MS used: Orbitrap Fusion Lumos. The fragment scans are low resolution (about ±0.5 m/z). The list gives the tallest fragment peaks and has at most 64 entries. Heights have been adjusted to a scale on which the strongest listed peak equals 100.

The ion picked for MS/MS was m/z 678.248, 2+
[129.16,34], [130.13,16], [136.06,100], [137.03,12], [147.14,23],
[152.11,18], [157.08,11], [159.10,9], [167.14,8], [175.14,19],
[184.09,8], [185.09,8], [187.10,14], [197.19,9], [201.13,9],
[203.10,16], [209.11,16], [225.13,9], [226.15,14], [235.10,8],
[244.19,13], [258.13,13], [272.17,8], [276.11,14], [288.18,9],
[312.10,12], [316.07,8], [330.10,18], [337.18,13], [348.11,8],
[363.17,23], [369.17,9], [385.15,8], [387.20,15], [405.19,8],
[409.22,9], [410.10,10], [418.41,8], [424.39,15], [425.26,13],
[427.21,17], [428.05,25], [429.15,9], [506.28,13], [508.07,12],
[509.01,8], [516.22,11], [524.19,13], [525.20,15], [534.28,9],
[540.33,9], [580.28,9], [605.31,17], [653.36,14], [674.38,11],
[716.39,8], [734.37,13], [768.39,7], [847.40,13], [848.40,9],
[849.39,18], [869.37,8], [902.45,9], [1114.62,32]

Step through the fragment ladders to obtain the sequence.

A precursor at m/z 678.248 with charge 2+ means a neutral mass of 1354.481 Da.

y ladder as read from the C-terminus, with water plus a proton (19.018) as the base:
y1 147.14: +128.12 = K/Q
y2 276.11: +128.97 = E
y3 405.19: +129.08 = E
y4 534.28: +129.09 = E
y5 605.31: +71.03 = A
y6 734.37: +129.06 = E
y7 849.39: +115.02 = D
Between the last y ion and the whole peptide (MH+): 506.10 = an unresolved gap

Reading, N- to C-terminus: [506.10 Da]DEAEEE(K/Q) (unresolved stretches are given as masses).

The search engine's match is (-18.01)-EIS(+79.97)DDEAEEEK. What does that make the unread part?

(-18.01)-EIS(+79.97)D weighs 506.141, for the gap of 506.10.
Whole peptide: calculated 1354.481 Da, measured 1354.481.

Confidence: 0.99
Fragment annotation:
147.14,y1 +K
276.11,y2 +E
405.19,y3 +E
534.28,y4 +E
605.31,y5 +A
734.37,y6 +E
849.39,y7 +D
225.13,b2 +(-18.01)-EI
129.16,y1-H2O
258.13,y2-H2O
387.20,y3-H2O
516.22,y4-H2O
716.39,y6-H2O
409.22,b4-H3PO4
524.19,b5-H3PO4
653.36,b6-H3PO4
197.19,a2